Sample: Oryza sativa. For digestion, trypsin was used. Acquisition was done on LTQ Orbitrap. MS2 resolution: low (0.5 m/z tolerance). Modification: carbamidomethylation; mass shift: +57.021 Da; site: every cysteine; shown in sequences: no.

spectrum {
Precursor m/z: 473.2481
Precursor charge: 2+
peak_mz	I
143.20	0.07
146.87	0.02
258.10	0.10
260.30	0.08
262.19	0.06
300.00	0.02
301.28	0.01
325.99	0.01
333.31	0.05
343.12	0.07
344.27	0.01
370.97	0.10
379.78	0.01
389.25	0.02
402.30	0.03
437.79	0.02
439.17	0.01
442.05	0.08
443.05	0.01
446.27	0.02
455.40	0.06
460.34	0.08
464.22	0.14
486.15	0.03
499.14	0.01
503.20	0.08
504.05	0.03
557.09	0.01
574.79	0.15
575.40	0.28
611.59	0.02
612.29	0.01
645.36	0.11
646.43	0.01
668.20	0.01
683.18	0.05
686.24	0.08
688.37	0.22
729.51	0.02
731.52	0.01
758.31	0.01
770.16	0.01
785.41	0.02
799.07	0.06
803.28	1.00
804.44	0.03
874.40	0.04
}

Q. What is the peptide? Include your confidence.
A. AADLDAELK
Est. probability: 99%

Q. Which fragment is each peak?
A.
  803.28 y7
  575.40 y5
  688.37 y6
  464.22 parent-H2O 2+
  258.10 b3
  370.97 b4
  686.24 b7
  460.34 y4
  260.30 y2
  343.12 a4
  143.20 b2
  874.40 y8
  402.30 y7 2+
  804.44 y7 M+1
  486.15 b5
  437.79 y8 2+
  785.41 y7-H2O

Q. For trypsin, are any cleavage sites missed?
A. None.

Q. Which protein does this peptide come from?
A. Os05g0548100 protein (Os05g0548100, A0A0P0WQH2), residues 132 to 140.

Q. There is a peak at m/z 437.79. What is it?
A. The signal at m/z 437.79 corresponds to y8 2+, namely the last 8 residues (ADLDAELK), charge 2+.